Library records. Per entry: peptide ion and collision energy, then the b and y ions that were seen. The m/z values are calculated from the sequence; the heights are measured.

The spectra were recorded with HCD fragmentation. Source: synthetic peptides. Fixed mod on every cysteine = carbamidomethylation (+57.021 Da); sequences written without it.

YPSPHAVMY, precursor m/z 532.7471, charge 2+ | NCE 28
182.081 = 951 = y1
261.123 = 220 = b2
291.637 = 53 = b5 2+
313.122 = 789 = y2
327.156 = 294 = b6 2+
348.155 = 48 = b3
376.690 = 677 = b7 2+
412.190 = 26 = y3
442.210 = 295 = b8 2+
451.215 = 959 = y8 2+
582.267 = 113 = b5
620.286 = 136 = y5
653.304 = 312 = b6
717.339 = 168 = y6
752.373 = 1000 = b7
804.371 = 276 = y7
883.413 = 577 = b8
901.424 = 355 = y8

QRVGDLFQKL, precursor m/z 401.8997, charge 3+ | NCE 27
132.102 = 121 = y1
260.197 = 374 = y2
268.166 = 97 = y4 2+
278.646 = 67 = b5 2+
285.167 = 55 = b2
335.188 = 19 = b6 2+
388.255 = 158 = y3
441.257 = 46 = b4
535.324 = 355 = y4
556.284 = 1000 = b5
648.408 = 42 = y5
669.368 = 339 = b6
816.436 = 52 = b7
944.495 = 34 = b8

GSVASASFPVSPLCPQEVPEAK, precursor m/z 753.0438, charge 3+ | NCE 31
145.061 = 69 = b2
147.113 = 110 = y1
218.150 = 325 = y2
244.129 = 154 = b3
444.245 = 1000 = y4
449.237 = 341 = y8 2+
529.253 = 186 = y9 2+
543.314 = 273 = y5
672.356 = 165 = y6
775.898 = 166 = y14 2+
897.468 = 868 = y8
1057.498 = 160 = y9
1170.582 = 110 = y10
1267.635 = 158 = y11
1354.667 = 95 = y12
1550.788 = 145 = y14

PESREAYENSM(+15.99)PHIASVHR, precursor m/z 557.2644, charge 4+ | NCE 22
175.119 = 259 = y1
227.103 = 336 = b2
335.661 = 213 = b6 2+
417.193 = 190 = b7 2+
458.759 = 207 = y8 2+
465.226 = 100 = y12 3+
481.714 = 425 = b8 2+
498.278 = 88 = y4
515.553 = 548 = b13 3+
519.581 = 164 = y13 3+
538.736 = 122 = b9 2+
569.315 = 481 = y5
575.793 = 192 = y10 2+
576.926 = 192 = b15 3+
632.814 = 482 = y11 2+
667.318 = 1000 = y17 3+
670.315 = 260 = b6
682.399 = 162 = y6
684.646 = 237 = b18 3+
697.336 = 212 = y12 2+
710.332 = 810 = y18 3+
772.825 = 152 = b13 2+

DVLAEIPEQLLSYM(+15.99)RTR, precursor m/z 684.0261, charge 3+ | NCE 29
175.119 = 21 = y1
215.103 = 568 = b2
276.167 = 5 = y2
328.187 = 276 = b3
399.224 = 92 = b4
471.745 = 5 = y7 2+
528.266 = 87 = b5
592.316 = 31 = y9 2+
641.350 = 16 = b6
656.838 = 16 = y10 2+
705.364 = 859 = y11 2+
761.906 = 347 = y12 2+
826.427 = 725 = y13 2+
861.946 = 1000 = y14 2+
867.446 = 5 = b8
918.488 = 582 = y15 2+
1409.721 = 4 = y11

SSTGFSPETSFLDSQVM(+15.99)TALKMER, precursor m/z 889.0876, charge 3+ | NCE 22
175.071 = 35 = b2
333.140 = 58 = b4
480.209 = 138 = b5
567.241 = 143 = b6
769.389 = 34 = y13 2+
842.923 = 41 = y14 2+
886.440 = 68 = y15 2+
936.963 = 92 = y16 2+
1001.485 = 30 = y17 2+
1050.011 = 1000 = y18 2+
1093.527 = 614 = y19 2+
1167.061 = 101 = y20 2+
1195.572 = 123 = y21 2+
1246.072 = 48 = b23 2+
1246.096 = 48 = y22 2+

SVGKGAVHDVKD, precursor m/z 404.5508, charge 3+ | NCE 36
134.045 = 406 = y1
181.108 = 78 = y3 2+
187.108 = 614 = b2
244.129 = 60 = b3
262.140 = 1000 = y2
307.151 = 244 = y5 2+
361.208 = 376 = y3
368.709 = 120 = b8 2+
420.714 = 93 = y8 2+
426.222 = 188 = b9 2+
476.235 = 321 = y4
484.762 = 107 = y9 2+
500.283 = 203 = b6
513.272 = 75 = y10 2+
599.351 = 174 = b7
613.294 = 664 = y5
712.362 = 135 = y6
736.410 = 145 = b8
783.400 = 78 = y7
840.421 = 599 = y8

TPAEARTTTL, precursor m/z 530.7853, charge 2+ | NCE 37
132.102 = 80 = y1
199.108 = 150 = b2
233.150 = 74 = y2
270.145 = 63 = b3
313.666 = 9 = b6 2+
334.197 = 3 = y3
364.190 = 47 = b7 2+
399.187 = 14 = b4
414.714 = 49 = b8 2+
435.245 = 4 = y4
465.238 = 7 = b9 2+
480.261 = 205 = y9 2+
591.346 = 51 = y5
626.326 = 19 = b6
662.383 = 385 = y6
727.373 = 48 = b7
791.426 = 566 = y7
828.421 = 54 = b8
862.463 = 1000 = y8
929.469 = 15 = b9
959.516 = 170 = y9

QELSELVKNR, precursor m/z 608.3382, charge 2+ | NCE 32
175.119 = 795 = y1
258.108 = 252 = b2
289.162 = 117 = y2
371.193 = 93 = b3
379.730 = 50 = y6 2+
417.257 = 530 = y3
423.246 = 174 = y7 2+
479.788 = 211 = y8 2+
516.325 = 323 = y4
544.309 = 67 = y9 2+
629.409 = 443 = y5
758.452 = 190 = y6
845.484 = 1000 = y7
958.568 = 500 = y8